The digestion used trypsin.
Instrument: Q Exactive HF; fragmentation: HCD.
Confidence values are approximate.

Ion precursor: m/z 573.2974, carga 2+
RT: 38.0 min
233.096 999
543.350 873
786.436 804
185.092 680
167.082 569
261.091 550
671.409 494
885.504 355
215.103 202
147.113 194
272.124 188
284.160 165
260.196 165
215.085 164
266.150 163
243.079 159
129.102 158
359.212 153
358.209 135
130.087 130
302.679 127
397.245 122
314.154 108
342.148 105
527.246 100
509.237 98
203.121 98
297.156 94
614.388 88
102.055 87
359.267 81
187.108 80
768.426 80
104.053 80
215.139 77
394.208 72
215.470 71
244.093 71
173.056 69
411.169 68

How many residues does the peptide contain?
11 amino acid residues.

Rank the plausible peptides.
EMVDGAPSVIK
Estimated confidence: high, 99%

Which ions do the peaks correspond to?
a2+ 233.096 | y5+ 543.350 | y8+ 786.436 | internal PS 185.092 | internal PS-H2O 167.082 | b2+ 261.091 | y7+ 671.409 | y9+ 885.504 | internal VD 215.103 | y1+ 147.113 | internal VDG 272.124 | internal PSV 284.160 | y2+ 260.196 | internal PSV-H2O 266.150 | b2-H2O+ 243.079 | y1-H2O+ 129.102 | y1-NH3+ 130.087 | internal PSVI 397.245 | b3-H2O+ 342.148 | y6+ 614.388 | a1+ 102.055 | y3+ 359.267 | internal SV 187.108 | y8-H2O+ 768.426 | imm M 104.053 | internal DGA 244.093 | internal DG 173.056

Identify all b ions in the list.
b2.

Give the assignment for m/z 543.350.
The m/z 543.350 peak is y5+, meaning the last 5 residues (PSVIK), charge 1+.

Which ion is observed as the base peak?
At m/z 233.096 the ion is a2+, which denotes the first 2 residues (EM), charge 1+, minus CO.